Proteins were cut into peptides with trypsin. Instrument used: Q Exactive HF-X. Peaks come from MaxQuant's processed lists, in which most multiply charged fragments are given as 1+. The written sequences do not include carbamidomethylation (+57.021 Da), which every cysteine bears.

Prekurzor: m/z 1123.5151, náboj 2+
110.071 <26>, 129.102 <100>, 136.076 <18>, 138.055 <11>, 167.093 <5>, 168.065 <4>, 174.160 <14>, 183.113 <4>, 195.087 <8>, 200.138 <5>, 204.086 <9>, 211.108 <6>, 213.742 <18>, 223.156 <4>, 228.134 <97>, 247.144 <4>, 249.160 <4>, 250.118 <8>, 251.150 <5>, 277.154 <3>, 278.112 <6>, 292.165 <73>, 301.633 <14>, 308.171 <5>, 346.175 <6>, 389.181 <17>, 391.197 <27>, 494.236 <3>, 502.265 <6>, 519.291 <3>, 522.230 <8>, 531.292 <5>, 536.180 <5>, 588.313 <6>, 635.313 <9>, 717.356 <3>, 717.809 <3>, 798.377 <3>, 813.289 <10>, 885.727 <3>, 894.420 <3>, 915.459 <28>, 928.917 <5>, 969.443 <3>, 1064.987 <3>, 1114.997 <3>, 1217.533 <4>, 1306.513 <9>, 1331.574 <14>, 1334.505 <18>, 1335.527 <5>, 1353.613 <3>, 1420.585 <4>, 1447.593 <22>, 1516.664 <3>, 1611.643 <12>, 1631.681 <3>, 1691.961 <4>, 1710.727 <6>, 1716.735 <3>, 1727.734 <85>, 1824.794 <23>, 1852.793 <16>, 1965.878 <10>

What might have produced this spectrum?
INYKPDYCYNPTEGHLYV (99%)

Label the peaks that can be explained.
y4 = 531.29, y5 = 588.31, y6 = 717.36, y8 = 915.46, y14 = 1727.73, b2 = 228.13, b3 = 391.20, b4 = 519.29, b9 = 1217.53, b10 = 1331.57, b15 = 1852.79, b16 = 1965.88, b2-NH3 = 211.11, b4-NH3 = 502.27, a2 = 200.14, a15 = 1824.79, precursor-NH3^2 = 1115.00, int GH-CO = 167.09, int GH = 195.09, int HL-CO = 223.16, int LY-CO = 249.16, int NY-CO = 250.12, int HL = 251.15, int LY = 277.15, int NY = 278.11, int YK = 292.17, int GHL = 308.17, int PTEGH = 522.23, int PDYC = 536.18, int PTEGHL = 635.31, int PDYCYN = 813.29, immonium H = 110.07, immonium Y = 136.08

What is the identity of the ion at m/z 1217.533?
Peak at m/z 1217.533, assigned b9: the first 9 residues (INYKPDYCY), charge 1+.

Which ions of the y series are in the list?
y4, y5, y6, y8 and y14.